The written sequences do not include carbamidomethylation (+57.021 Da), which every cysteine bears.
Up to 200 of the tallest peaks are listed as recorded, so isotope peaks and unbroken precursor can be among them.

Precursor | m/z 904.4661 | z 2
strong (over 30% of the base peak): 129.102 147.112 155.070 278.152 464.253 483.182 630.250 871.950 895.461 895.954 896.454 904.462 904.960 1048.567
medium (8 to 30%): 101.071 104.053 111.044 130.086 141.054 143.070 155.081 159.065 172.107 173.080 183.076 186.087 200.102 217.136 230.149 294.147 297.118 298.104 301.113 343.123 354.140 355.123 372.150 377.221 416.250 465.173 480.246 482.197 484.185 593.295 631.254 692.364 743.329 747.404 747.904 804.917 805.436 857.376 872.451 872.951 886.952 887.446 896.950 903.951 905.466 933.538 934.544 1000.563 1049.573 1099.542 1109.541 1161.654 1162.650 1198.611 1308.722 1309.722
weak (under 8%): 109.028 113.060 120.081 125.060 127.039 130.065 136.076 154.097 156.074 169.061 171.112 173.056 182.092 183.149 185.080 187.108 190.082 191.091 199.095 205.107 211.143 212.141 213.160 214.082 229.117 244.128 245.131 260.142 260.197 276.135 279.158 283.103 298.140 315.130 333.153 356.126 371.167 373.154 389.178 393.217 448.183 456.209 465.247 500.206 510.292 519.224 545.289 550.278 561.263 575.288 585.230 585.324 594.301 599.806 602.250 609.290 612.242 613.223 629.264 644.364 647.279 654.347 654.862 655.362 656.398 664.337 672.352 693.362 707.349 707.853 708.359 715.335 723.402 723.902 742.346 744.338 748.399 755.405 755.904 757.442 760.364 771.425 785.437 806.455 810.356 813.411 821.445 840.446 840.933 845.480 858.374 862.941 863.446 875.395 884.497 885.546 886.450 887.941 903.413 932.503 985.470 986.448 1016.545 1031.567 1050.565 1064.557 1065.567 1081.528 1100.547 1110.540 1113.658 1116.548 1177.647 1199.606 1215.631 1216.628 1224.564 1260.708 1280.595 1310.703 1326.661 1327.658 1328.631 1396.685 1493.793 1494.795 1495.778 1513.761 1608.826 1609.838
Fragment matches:
101.07: a1
104.05: imm. M
120.08: imm. F
129.10: y1-H2O
130.09: y1-NH3
147.11: y1
172.11: a2
173.06: internal N[+0.9840]G
182.09: b2-H2O
183.08: b2-NH3
186.09: internal GQ
187.11: internal SV
200.10: b2
213.16: internal LV
229.12: internal ID
244.13: internal DK
260.14: y2-H2O
276.14: internal QF
278.15: y2
279.16: y2 iso1
297.12: b3-H2O
298.10: b3-NH3
301.11: internal N[+0.9840]GQ
315.13: b3
333.15: internal GQF
354.14: b4-H2O
355.12: b4-NH3
356.13: b4-NH3 iso1
372.15: b4
373.15: b4 iso1
377.22: y3
448.18: internal N[+0.9840]GQF
464.25: y4
482.20: b5-H2O
483.18: b5-NH3
484.19: b5-NH3 iso1
500.21: b5
550.28: b10-NH3 2+
575.29: y5-H2O
593.30: y5
594.30: y5 iso1
599.81: b11-NH3 2+
629.26: b6-H2O
630.25: b6-NH3
631.25: b6-NH3 iso1
647.28: b6
654.86: y11 2+
655.36: y11 2+ iso1
692.36: y6
693.36: y6 iso1
707.35: b13-H2O 2+
707.85: b13-H2O 2+ iso1
708.36: b13-H2O 2+ iso2
742.35: b7-H2O
743.33: b7-NH3
744.34: b7-NH3 iso1
747.40: y13 2+
747.90: y13 2+ iso1
748.40: y13 2+ iso2
760.36: b7
804.92: y14 2+
857.38: b8-H2O
858.37: b8-H2O iso1
875.40: b8
895.46: precursor-H2O 2+
895.95: precursor-NH3 2+
896.45: precursor-NH3 2+ iso1
896.95: precursor-NH3 2+ iso2
904.46: precursor 2+
904.96: precursor 2+ iso1
905.47: precursor 2+ iso2
933.54: y8
934.54: y8 iso1
985.47: b9-H2O
986.45: b9-NH3
1048.57: y9
1049.57: y9 iso1
1099.54: b10-NH3
1100.55: b10-NH3 iso1
1161.65: y10
1162.65: y10 iso1
1198.61: b11-NH3
1199.61: b11-NH3 iso1
1215.63: b11
1216.63: b11 iso1
1308.72: y11
1309.72: y11 iso1
1326.66: b12-H2O
1327.66: b12-NH3
1493.79: y13
1494.80: y13 iso1
1513.76: b14-NH3
1608.83: y14
1609.84: y14 iso1
Peptide matches:
1) QAN[+0.9840]GQFIDKLVESVMK, very strong, 99%
Modifications: deamidation on N3; Elemental formula: C79H130N20O26S; Precursor error: -0.5 ppm; Matched intensity: 65%; Source protein: A-kinase anchor protein 4 (AKAP4, Q5JQC9); Measured neutral mass: 1806.918 Da; Stretches of unproven order: Q1-A2, K9-L10

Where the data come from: The sample derives from Homo sapiens. Cleavage enzyme: trypsin. The fragments were produced by HCD.